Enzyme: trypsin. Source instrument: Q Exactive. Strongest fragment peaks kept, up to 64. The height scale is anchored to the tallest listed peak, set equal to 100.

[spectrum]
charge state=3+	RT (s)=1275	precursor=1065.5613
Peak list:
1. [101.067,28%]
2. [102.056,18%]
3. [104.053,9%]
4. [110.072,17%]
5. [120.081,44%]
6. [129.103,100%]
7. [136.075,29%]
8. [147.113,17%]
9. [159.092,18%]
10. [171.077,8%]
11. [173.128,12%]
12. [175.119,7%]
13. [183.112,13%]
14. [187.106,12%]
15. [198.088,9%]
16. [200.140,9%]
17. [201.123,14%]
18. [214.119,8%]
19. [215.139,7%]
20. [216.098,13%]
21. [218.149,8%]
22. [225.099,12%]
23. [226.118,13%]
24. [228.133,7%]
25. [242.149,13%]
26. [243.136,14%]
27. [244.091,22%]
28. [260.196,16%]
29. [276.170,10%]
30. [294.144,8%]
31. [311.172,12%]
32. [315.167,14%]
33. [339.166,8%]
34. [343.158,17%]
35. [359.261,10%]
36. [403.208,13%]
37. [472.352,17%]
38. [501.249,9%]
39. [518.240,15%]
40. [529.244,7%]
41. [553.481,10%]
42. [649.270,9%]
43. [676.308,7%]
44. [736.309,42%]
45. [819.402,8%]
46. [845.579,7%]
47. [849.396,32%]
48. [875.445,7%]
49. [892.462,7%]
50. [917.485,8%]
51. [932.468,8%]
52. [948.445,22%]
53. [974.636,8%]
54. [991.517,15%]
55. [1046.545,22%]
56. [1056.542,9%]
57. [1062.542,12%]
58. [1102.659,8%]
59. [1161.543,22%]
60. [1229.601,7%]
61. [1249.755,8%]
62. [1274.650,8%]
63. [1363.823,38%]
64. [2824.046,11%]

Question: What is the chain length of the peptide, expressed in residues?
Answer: 28 amino acid residues.

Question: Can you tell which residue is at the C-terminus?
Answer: Lysine, i.e. K.

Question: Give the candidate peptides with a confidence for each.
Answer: GADVWFKELDINTDGAVNFQEFLILVIK
Confidence: confident, 98%

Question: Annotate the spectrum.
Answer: 102.056: imm E, 120.081: imm F, 129.103: y1-H2O, 147.113: y1, 159.092: imm W, 216.098: a3, 228.133: internal GAV, 244.091: b3, 260.196: y2, 315.167: a4, 343.158: b4, 359.261: y3, 472.352: y4, 501.249: a5, 529.244: b5, 676.308: b6, 845.579: y7, 974.636: y8, 1046.545: b9, 1161.543: b10, 1249.755: y10, 1274.650: b11, 1363.823: y11

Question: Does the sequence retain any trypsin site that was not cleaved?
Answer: 1, located after K7.

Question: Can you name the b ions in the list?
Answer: b3, b4, b5, b6, b9, b10 and b11.